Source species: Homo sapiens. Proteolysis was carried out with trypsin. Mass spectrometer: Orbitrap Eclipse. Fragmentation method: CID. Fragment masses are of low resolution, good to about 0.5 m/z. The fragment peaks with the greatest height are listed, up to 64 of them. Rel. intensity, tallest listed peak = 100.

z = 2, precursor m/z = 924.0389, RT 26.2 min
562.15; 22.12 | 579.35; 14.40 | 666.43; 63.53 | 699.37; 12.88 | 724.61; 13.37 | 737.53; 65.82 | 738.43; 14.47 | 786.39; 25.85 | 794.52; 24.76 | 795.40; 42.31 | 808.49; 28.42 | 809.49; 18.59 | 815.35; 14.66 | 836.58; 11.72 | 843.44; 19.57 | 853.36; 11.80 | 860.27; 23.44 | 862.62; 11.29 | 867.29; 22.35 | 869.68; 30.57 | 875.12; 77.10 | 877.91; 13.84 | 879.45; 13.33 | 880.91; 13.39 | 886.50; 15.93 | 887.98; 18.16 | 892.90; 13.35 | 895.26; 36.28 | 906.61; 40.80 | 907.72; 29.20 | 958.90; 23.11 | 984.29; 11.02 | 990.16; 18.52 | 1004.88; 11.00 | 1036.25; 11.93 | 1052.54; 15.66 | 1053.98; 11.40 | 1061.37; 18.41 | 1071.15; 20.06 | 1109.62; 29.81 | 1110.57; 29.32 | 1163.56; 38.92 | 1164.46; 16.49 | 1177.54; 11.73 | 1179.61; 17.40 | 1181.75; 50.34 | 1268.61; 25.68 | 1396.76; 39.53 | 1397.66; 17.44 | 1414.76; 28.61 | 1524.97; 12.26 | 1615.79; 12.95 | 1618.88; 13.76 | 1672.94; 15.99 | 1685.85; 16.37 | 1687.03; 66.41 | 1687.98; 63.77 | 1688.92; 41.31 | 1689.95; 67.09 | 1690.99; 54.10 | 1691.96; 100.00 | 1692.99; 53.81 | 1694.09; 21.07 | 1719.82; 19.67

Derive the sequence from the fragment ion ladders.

Precursor m/z 924.0389 at 2+ works out to 1846.063 Da neutral mass.

y ions, from the C-terminus, starting at water plus a proton (19.018):
y2 579.35: +560.33 = perhaps K(+304.21) + Q (order unknown)
y3 666.43: +87.08 = S
y4 795.40: +128.97 = E
y ion 1110.57: +315.17 = perhaps E + W (order unknown)
Mass difference, last y ion to MH+: 736.50 = K(+304.21) with the terminal +304.21

The b-ion series, read from the N-terminus, with a start of 1.007 (one proton):
b1 737.53: +736.52 = K(+304.21) with the terminal +304.21
b2 794.52: +56.99 = G
b4 1052.54: +258.02 = possibly E + E
b5 1181.75: +129.21 = E
b6 1268.61: +86.86 = S
b7 1396.76: +128.15 = Q
Subtract the last b ion from the whole peptide (MH+, less water): 432.30 = K(+304.21)

From these steps alone: [TMTpro]-K[TMTpro]G(258.02 Da)ESQK[TMTpro].

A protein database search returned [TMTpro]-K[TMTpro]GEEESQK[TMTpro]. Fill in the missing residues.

EE accounts for the 258.02 gap (calc. 258.085).
Peptide mass: 1846.062 Da (calculated).

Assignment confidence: near certain, 99%
Fragment matches: 579.35 [y2]; 666.43 [y3]; 737.53 [b1]; 738.43 [b1 iso1]; 794.52 [b2]; 795.40 [y4]; 906.61 [b3-NH3]; 907.72 [b3-NH3 iso1]; 1052.54 [b4]; 1110.57 [y7]; 1181.75 [b5]; 1268.61 [b6]; 1396.76 [b7]; 1397.66 [b7 iso1]